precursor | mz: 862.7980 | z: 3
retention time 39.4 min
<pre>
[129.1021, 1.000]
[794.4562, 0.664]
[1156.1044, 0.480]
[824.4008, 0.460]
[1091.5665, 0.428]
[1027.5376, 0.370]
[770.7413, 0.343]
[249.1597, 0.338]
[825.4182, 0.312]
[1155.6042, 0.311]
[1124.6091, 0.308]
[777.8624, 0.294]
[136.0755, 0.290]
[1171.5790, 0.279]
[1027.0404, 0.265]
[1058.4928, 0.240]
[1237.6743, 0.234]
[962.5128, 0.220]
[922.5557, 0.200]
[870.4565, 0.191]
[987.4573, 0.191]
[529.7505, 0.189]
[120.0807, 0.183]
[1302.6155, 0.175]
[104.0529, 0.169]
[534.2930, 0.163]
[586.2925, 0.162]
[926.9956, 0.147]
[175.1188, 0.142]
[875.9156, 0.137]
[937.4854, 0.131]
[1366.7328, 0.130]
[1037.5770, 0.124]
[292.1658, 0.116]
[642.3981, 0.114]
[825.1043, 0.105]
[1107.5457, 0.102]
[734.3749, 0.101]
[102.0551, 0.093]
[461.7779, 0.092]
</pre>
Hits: {"LYKEEAIMELELSDKPFVLYR": "good"}
Elemental formula: C120H188N26O35S
Monoisotopic mass: 2585.3451 Da
Explained intensity: 64%
Bond coverage: 13 of 20
Observed mass: 2585.372 Da
Order not fixed by the main ion series: L1-Y2, M8-E9, E11-L12, P16-Y20
Fragment matches:
<pre>
[129.1021, 1.000] "?"
[794.4562, 0.664] "y6"
[1156.1044, 0.480] "y19++ isotope"
[824.4008, 0.460] "b14-NH3++"
[1091.5665, 0.428] "y18++"
[1027.5376, 0.370] "y17++ isotope"
[770.7413, 0.343] "y19+++"
[249.1597, 0.338] "a2"
[825.4182, 0.312] "?"
[1155.6042, 0.311] "y19++"
[1124.6091, 0.308] "y9"
[777.8624, 0.294] "?"
[136.0755, 0.290] "imm Y"
[1171.5790, 0.279] "?"
[1027.0404, 0.265] "y17++"
[1058.4928, 0.240] "?"
[1237.6743, 0.234] "?"
[962.5128, 0.220] "y16++"
[922.5557, 0.200] "y7"
[870.4565, 0.191] "y14++"
[987.4573, 0.191] "?"
[529.7505, 0.189] "?"
[120.0807, 0.183] "imm F"
[1302.6155, 0.175] "?"
[104.0529, 0.169] "imm M"
[534.2930, 0.163] "b4"
[586.2925, 0.162] "?"
[926.9956, 0.147] "y15++"
[175.1188, 0.142] "y1"
[875.9156, 0.137] "?"
[937.4854, 0.131] "?"
[1366.7328, 0.130] "y11"
[1037.5770, 0.124] "y8"
[292.1658, 0.116] "int. YK"
[642.3981, 0.114] "?"
[825.1043, 0.105] "?"
[1107.5457, 0.102] "b9"
[734.3749, 0.101] "b6"
[102.0551, 0.093] "imm E"
[461.7779, 0.092] "y7++"
</pre>
Probably co-isolated: SMPSREEAVALMAEGF/2 at m/z 862.90, with 987.46 b9 | 1058.49 b10 | 1171.58 b11 | 1302.62 b12

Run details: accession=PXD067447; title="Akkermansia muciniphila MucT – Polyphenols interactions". Material from Akkermansia muciniphila ATCC BAA-835 was analysed. The sample: strain: MucT (ATCC BAA-835); material: cells; medium: basal medium; treatment: vehicle control; time: 12 h. Digestion enzyme: trypsin. Instrument used: Orbitrap Exploris 480. Fragmentation used: HCD.